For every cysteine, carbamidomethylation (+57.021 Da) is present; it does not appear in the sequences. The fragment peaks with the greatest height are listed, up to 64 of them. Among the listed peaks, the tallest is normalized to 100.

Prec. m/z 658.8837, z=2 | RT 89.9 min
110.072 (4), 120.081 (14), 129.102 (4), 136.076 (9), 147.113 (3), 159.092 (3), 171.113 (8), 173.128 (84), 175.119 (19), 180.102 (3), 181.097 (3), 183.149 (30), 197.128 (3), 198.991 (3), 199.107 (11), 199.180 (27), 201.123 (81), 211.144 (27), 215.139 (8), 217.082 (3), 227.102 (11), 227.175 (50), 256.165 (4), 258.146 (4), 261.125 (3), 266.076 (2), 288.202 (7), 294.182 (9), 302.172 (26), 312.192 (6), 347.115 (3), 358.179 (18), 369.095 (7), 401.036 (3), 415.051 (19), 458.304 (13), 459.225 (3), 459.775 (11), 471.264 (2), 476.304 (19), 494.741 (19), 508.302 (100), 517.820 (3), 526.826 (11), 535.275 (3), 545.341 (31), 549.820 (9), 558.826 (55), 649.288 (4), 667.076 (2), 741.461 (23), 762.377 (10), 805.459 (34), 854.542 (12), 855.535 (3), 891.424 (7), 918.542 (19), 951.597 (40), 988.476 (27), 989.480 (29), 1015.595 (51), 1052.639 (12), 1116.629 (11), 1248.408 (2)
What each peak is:
175.119  y1
288.202  y2
458.304  y4
545.341  y5
805.459  y7
918.542  y8
459.775  y8^2
1015.595  y9
508.302  y9^2
558.826  y10^2
201.123  b2
302.172  b3
741.461  y7-CH4SO
854.542  y8-CH4SO
951.597  y9-CH4SO
476.304  y9-CH4SO^2
1052.639  y10-CH4SO
526.826  y10-CH4SO^2
549.820  y10-H2O^2
173.128  a2
171.113  internal-GI
181.097  internal-TP-H2O
183.149  internal-PL-CO
197.128  internal-IT-H2O
199.107  internal-TP
199.180  internal-II-CO
211.144  internal-PL
215.139  internal-IT
227.175  internal-II
258.146  internal-LSG
261.125  internal-LM[+15.9949]
294.182  internal-ITP-H2O
312.192  internal-ITP
358.179  internal-PLM[+15.9949]
459.225  internal-TPLM[+15.9949]
471.264  internal-PLM[+15.9949]L
Top candidate: SITPLM[+15.9949]LSGIIR [very strong]
PTMs: oxidation on M6
Theoretical neutral mass: 1315.7534 Da
Bond coverage: 8 of 11
Precursor neutral mass: 1315.753 Da

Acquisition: Material from Homo sapiens was analysed. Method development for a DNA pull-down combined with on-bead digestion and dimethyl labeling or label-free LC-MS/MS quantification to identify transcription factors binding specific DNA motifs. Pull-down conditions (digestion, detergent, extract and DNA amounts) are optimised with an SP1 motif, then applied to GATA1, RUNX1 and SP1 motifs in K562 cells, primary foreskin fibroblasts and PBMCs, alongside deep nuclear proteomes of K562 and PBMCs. Sample conditions: method: label-free. Proteolytic enzyme: trypsin. Note that fragmentation was by HCD.